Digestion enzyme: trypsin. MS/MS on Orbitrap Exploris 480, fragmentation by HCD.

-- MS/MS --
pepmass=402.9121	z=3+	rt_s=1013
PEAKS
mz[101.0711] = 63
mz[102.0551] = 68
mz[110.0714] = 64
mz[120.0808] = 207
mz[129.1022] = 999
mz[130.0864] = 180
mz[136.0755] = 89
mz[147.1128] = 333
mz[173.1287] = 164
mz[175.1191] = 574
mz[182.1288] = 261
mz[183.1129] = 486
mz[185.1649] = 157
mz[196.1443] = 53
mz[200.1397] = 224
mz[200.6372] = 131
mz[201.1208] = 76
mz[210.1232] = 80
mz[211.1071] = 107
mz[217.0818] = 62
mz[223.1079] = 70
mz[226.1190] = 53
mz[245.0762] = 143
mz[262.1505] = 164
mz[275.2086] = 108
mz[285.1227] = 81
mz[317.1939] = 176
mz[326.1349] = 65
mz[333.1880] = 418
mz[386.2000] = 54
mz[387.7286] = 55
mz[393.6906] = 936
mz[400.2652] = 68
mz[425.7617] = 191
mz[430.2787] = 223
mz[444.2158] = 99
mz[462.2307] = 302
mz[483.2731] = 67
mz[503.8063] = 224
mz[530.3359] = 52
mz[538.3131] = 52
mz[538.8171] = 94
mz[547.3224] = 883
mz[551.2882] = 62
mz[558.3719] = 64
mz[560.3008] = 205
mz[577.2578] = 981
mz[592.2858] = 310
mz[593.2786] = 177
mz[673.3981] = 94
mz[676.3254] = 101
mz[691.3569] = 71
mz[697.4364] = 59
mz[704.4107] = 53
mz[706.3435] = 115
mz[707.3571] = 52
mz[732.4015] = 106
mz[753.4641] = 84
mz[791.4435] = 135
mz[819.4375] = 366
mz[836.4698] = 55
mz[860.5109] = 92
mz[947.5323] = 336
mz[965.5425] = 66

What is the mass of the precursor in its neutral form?
Computed: 1205.714 Da. Method: (m/z − 1.00728) × 3.

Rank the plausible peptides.
ISYARDLLKK
Estimated probability: 0.99

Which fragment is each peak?
129.1022 = y(1)-H2O, 130.0864 = y(1)-NH3, 136.0755 = Y immonium, 147.1128 = y(1), 173.1287 = a(2), 183.1129 = b(2)-H2O, 201.1208 = b(2), 275.2086 = y(2), 503.8063 = y(8)²⁺, 538.3131 = y(9)-H2O²⁺, 547.3224 = y(9)²⁺, 791.4435 = a(7), 819.4375 = b(7)

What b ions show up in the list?
b2 and b7.